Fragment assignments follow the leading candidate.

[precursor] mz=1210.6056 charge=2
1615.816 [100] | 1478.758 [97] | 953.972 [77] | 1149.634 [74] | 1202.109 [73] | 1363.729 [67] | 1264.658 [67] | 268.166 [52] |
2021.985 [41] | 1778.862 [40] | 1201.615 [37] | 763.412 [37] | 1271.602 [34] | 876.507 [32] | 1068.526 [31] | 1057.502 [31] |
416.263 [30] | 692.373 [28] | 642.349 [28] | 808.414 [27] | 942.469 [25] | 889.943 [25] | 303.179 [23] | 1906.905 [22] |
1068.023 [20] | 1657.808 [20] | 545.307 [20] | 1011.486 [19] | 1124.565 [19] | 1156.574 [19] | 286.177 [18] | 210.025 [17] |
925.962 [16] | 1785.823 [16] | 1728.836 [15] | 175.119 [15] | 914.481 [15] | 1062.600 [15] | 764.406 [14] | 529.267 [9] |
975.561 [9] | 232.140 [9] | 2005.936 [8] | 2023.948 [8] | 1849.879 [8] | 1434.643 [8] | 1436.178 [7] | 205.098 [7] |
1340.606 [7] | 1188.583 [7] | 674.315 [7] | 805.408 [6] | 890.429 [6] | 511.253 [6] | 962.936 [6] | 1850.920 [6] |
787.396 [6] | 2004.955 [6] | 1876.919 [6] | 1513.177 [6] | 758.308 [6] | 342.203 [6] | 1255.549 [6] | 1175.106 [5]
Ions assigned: [(175.119, "y(1) +R"), (232.140, "y(2) +G"), (303.179, "y(3) +A"), (416.263, "y(4) +I"), (545.307, "y(5) +E"), (692.373, "y(6) +F"), (763.412, "y(7) +A"), (876.507, "y(8) +L"), (975.561, "y(9) +V"), (1062.600, "y(10) +S"), (1149.634, "y(11) +S"), (1264.658, "y(12) +D"), (1363.729, "y(13) +V"), (1478.758, "y(14) +D"), (1615.816, "y(15) +H"), (808.414, "y(15) 2+"), (1778.862, "y(16) +Y"), (889.943, "y(16) 2+"), (1906.905, "y(18) +GA"), (953.972, "y(18) 2+"), (2021.985, "y(19) +D"), (1011.486, "y(19) 2+"), (1068.023, "y(20) 2+ +I"), (1124.565, "y(21) 2+ +L"), (1175.106, "y(22) 2+ +T"), (286.177, "b(3) +ATL"), (642.349, "b(7)"), (805.408, "b(8) +Y"), (942.469, "b(9) +H"), (1057.502, "b(10) +D"), (1156.574, "b(11) +V"), (1271.602, "b(12) +D"), (1657.808, "b(16)"), (1728.836, "b(17) +A"), (2004.955, "b(19) +FE"), (268.166, "b(3)-H2O"), (787.396, "b(8)-H2O"), (1340.606, "b(13)-H2O"), (914.481, "a(9)"), (1201.615, "prec-H2O 2+"), (1202.109, "prec-NH3 2+"), (342.203, "int LID"), (1068.526, "y(20) 2+ iso1")]
Suggested sequence: ATLIDGAYHDVDSSVLAFEIAGR (0.99)
Modified residues: none; Formula: C107H166N28O36; Theoretical neutral mass: 2419.2020 Da; Precursor mass error: -2.2 ppm; Share of listed intensity explained: 88%; Bonds covered: 21 of 22; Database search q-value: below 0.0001; Measured neutral mass: 2419.197 Da

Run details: The sample was digested using trypsin. Acquisition instrument: Q Exactive.